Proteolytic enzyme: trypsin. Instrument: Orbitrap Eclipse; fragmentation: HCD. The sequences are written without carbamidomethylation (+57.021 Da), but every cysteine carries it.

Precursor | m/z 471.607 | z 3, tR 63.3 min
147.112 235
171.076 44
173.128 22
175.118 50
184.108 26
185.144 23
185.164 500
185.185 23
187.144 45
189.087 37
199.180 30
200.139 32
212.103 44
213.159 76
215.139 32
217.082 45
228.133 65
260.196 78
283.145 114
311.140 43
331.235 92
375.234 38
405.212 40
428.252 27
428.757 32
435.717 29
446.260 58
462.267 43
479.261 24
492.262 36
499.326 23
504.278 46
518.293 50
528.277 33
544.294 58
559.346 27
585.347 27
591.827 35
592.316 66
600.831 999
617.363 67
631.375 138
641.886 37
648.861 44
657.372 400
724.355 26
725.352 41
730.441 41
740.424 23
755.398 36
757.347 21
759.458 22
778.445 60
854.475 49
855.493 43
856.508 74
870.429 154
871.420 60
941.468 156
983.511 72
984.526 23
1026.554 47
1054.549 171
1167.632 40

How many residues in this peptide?
Residue count: 12.

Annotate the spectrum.
147.112 -> y1 | 260.196 -> y2 | 331.235 -> y3 | 446.260 -> y4 | 559.346 -> y5 | 544.294 -> y9++ | 600.831 -> y10++ | 657.372 -> y11++ | 213.159 -> b2 | 740.424 -> b6 | 854.475 -> b7 | 428.252 -> y4-H2O | 591.827 -> y10-H2O++ | 592.316 -> y10-NH3++ | 648.861 -> y11-NH3++ | 185.164 -> a2 | 200.139 -> NL-CO internal | 228.133 -> NL internal | 528.277 -> LREE internal

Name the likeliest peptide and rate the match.
VILREENLDALK (high)

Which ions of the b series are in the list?
b2, b6 and b7.

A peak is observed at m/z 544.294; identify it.
Ion y9++ is the peak at m/z 544.294: the last 9 residues (REENLDALK), charge 2+.

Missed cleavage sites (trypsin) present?
Missed sites: 1, after R4.

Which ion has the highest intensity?
Ion y10++ is the peak at m/z 600.831: the last 10 residues (LREENLDALK), charge 2+.